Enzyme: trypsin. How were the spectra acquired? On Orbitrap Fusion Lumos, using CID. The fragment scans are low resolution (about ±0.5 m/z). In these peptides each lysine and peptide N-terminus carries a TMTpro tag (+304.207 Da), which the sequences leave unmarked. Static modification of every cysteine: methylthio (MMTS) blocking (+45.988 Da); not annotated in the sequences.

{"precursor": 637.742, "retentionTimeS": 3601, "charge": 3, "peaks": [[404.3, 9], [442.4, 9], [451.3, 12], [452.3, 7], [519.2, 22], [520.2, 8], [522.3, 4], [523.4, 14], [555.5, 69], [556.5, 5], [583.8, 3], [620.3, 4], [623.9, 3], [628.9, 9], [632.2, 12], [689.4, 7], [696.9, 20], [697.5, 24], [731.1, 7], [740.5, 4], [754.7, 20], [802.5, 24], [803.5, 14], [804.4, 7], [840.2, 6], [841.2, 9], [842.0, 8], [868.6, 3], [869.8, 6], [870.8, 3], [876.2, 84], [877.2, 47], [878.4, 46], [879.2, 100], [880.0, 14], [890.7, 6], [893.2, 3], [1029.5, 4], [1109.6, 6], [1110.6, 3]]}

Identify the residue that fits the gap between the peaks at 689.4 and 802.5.
The residue mass of leucine or isoleucine (L/I) is 113.1, which matches the gap of 113.1.

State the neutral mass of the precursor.
By the relation M = (m/z − 1.00728) × 3, M is 1910.204 Da.

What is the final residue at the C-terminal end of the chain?
K (lysine).

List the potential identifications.
  VDLGLPEKK	99%

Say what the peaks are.
404.3: b1; 442.4: y2++; 451.3: y1; 519.2: b2; 520.2: b2 isotope; 555.5: y4++; 689.4: b4; 696.9: y7++; 731.1: b8++; 754.7: y8++; 802.5: b5; 803.5: b5 isotope; 1109.6: y4; 1110.6: y4 isotope

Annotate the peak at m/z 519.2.
The peak at m/z 519.2 is the ion b2, which here means the first 2 residues (VD), charge 1+.